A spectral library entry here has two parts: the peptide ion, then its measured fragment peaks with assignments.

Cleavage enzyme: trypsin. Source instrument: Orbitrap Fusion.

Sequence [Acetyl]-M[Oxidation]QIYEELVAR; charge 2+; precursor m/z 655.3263
120.080 2
129.102 3
136.075 6 imm Y
173.451 2
175.118 5 y1
184.108 3
185.165 2
187.144 1
195.076 1
197.128 1
212.102 3
242.150 1
244.165 1
246.155 4 y2
252.134 2
260.140 1
267.117 1
280.165 4
291.134 3
293.112 3
297.192 21
308.161 4
325.187 13
345.224 4 y3
388.187 2
422.154 1 internal YEE
426.222 1
440.231 2 y7^2+
458.309 8 y4
461.243 1
488.250 1
501.765 2
517.228 1
538.292 1
565.796 13
583.981 1
585.296 6
587.351 11 y5
593.313 2
593.810 15
601.805 6
602.322 100
617.297 1
646.272 1
647.308 3
698.381 1 y6-H2O
716.393 10 y6
722.736 1
734.343 4
741.364 1
746.336 1
838.452 1
859.417 2
879.457 55 y7
881.408 1
889.442 1
992.542 3 y8
1002.527 2
1101.556 6
1103.572 43 y9-NH3
1130.583 49
Confidence: high

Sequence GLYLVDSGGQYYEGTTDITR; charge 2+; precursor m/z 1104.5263
162.662 9
173.408 11
173.450 61
173.470 12
175.118 13 y1
276.167 13 y2
277.155 14 internal LY
287.288 10
289.153 10
290.297 9
334.175 100 b3
349.897 10
389.252 24 y3
447.259 42 b4
448.272 10
482.952 14
483.025 14
518.335 20 a5
546.327 14 b5
551.295 13
605.325 13 y5
615.061 12
656.958 12
706.360 12 y6
748.387 16 b7
763.393 51 y7
892.434 55 y8
893.451 14
1055.505 62 y9
1152.077 13
1218.568 48 y10
1346.621 16 y11
1403.647 36 y12
1460.670 39 y13
1547.712 35 y14
1548.672 22
1662.715 64 y15
1761.803 27 y16
1762.770 13
Confidence: high

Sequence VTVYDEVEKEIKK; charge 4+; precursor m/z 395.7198
136.075 44 imm Y
147.113 20 y1
155.118 7
173.128 100 a2
173.427 15
175.119 13
183.113 17 b2-H2O
187.107 32
201.123 30 b2
215.102 11
233.092 5
233.165 30
235.107 6
235.144 13
240.134 7
245.077 12 internal DE
251.102 11 internal YD-CO
261.160 5
263.103 16
272.124 16
275.207 12 y2
277.164 8
279.097 20 internal YD
282.181 10 b3-H2O
312.178 12
343.198 5
344.146 6 internal DEV
355.208 11
376.187 5
378.734 10 y6-H2O^2+
388.292 9 y3
404.743 9
408.140 17 internal YDE
419.191 6
425.263 5
437.274 11 y7^2+
482.282 37
492.790 17 y8-H2O^2+
499.324 7 y4-H2O
501.795 16 y8^2+
507.208 5 internal VYDE
517.334 10 y4
535.791 5
536.296 6
550.302 6 y9-H2O^2+
553.320 80
559.308 38 y9^2+
628.367 6
631.834 13 y10-H2O^2+
640.840 94 y10^2+
645.429 17 y5
652.389 12
709.409 72
730.327 6
774.471 27 y6
808.477 12
843.406 5
873.540 14 y7
875.375 5
893.386 11
1002.577 10 y8
1006.469 11
1117.602 8 y9
1134.570 5
Confidence: high

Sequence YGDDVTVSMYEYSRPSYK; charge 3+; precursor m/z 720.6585
173.128 15 internal VT-CO
187.106 8 internal VS
193.096 15 a2
199.180 10
201.122 11 internal VT
209.091 14
221.091 26 b2
227.174 9
242.112 19
284.124 10
288.082 7 internal GDD
301.149 8
336.119 15 b3
387.151 8 internal GDDV
405.138 8
451.145 30 b4
494.258 20 y4
504.205 8
505.194 7
522.219 19
560.340 8
596.786 14 y9^2+
614.334 8
662.305 10 y10^2+
674.379 25
694.342 12
694.592 8
705.821 53 y11^2+
715.008 8
737.392 18 y6
737.799 11
745.393 8
755.355 32 y12^2+
756.814 12
773.449 34
794.350 8
805.878 100 y13^2+
807.370 11
825.069 20
826.433 17
830.427 7
838.340 22
855.412 32 y14^2+
861.959 13
873.884 7
874.375 8
886.532 25
888.376 20
900.456 27 y7
912.925 25 y15^2+
921.536 12
944.424 8
967.024 16
970.439 35 y16^2+
971.931 7
989.943 9 y17-H2O^2+
998.949 70 y17^2+
1001.491 7
1029.497 29 y8
1192.560 41 y9
1194.552 7
1323.597 11 y10
1410.631 45 y11
1509.698 7 y12
Confidence: high